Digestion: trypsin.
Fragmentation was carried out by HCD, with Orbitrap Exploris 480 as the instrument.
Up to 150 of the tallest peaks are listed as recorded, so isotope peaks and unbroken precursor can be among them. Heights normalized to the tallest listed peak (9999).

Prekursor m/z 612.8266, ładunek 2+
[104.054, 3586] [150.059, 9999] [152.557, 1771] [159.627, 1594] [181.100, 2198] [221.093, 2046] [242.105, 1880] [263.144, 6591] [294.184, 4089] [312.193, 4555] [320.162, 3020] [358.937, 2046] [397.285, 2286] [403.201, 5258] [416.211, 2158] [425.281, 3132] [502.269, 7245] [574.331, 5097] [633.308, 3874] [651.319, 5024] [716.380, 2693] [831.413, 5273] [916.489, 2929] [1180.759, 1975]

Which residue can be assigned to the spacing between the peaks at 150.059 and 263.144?
The step is 113.085; leucine or isoleucine (L/I) has residue mass 113.084 and matches it.

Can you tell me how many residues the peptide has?
Peptide length = 11 residues.

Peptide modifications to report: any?
No, none.

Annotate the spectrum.
104.054 imm M | 150.059 y1 | 221.093 b2 | 263.144 y2 | 294.184 internal IPT-H2O | 312.193 internal IPT | 320.162 b3 | 425.281 internal IPTL | 574.331 y5 | 633.308 b6-H2O | 651.319 b6 | 831.413 b8-H2O

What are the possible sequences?
1) YGVMSIPTLIM, secure, 99%

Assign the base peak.
m/z 150.059 is labelled y1, which refers to the last residue (M), charge 1+.

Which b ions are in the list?
b2, b3 and b6.

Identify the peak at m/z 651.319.
You are looking at b6 at m/z 651.319, which corresponds to the first 6 residues (YGVMSI), charge 1+.